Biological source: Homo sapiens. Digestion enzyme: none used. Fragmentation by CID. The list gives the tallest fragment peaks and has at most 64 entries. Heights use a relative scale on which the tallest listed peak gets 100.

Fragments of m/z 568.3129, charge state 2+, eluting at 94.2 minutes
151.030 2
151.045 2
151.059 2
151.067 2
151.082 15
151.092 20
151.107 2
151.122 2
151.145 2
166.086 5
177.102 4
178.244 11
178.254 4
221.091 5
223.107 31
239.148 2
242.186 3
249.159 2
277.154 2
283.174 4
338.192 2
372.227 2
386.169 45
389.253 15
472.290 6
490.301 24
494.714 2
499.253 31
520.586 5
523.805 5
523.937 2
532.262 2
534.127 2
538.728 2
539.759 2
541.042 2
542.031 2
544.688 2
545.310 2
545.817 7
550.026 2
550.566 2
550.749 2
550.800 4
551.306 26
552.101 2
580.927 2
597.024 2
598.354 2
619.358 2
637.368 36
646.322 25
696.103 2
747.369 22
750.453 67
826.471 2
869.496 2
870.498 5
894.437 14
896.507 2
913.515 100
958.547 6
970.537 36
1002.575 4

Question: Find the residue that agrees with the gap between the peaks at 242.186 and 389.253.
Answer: The observed gap, 147.067, agrees with the residue mass of phenylalanine (F), 147.068.

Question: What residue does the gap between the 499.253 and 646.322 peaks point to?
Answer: Observed difference: 147.069. Matching residue: phenylalanine (F). Residue mass: 147.068.

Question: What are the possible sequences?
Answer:
1. KIFTFLYGF: 0.99

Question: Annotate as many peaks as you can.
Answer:
166.086,y1
221.091,internal YG
223.107,y2
242.186,b2
249.159,internal LY-CO
277.154,internal LY
372.227,b3-NH3
386.169,y3
389.253,b3
472.290,b4-H2O
490.301,b4
499.253,y4
619.358,b5-H2O
637.368,b5
646.322,y5
747.369,y6
750.453,b6
894.437,y7
913.515,b7
970.537,b8